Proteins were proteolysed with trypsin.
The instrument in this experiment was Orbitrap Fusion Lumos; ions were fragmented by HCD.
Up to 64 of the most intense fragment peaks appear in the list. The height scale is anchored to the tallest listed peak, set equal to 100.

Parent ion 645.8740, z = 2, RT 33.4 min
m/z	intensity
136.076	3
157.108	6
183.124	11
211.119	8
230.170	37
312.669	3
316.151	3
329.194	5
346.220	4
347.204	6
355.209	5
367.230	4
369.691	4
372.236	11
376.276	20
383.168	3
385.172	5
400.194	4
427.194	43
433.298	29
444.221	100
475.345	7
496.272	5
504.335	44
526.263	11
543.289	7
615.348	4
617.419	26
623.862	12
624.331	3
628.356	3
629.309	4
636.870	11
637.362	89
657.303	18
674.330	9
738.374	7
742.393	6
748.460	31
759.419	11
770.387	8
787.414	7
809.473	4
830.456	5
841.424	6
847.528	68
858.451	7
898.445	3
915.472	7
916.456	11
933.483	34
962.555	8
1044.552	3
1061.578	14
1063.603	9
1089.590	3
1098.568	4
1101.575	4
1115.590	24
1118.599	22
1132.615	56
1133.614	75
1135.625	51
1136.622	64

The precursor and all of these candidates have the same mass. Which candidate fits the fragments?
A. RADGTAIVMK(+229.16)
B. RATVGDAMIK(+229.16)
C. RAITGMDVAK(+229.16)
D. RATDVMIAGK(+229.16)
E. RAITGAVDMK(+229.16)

RATDVMIAGK(+229.16), listed as D.

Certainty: confident, 99%
Peak annotations: 211.119 b(2)-17, 230.170 whole tag, 316.151 internal TDV, 329.194 b(3), 376.276 y(1), 427.194 b(4)-17, 433.298 y(2), 444.221 b(4), 504.335 y(3), 526.263 b(5)-17, 543.289 b(5), 617.419 y(4), 636.870 parent-18^2, 637.362 parent-17^2, 657.303 b(6)-17, 674.330 b(6), 748.460 y(5), 759.419 a(7), 770.387 b(7)-17, 787.414 b(7), 830.456 a(8), 841.424 b(8)-17, 847.528 y(6), 858.451 b(8), 898.445 b(9)-17, 915.472 b(9), 962.555 y(7), 1063.603 y(8)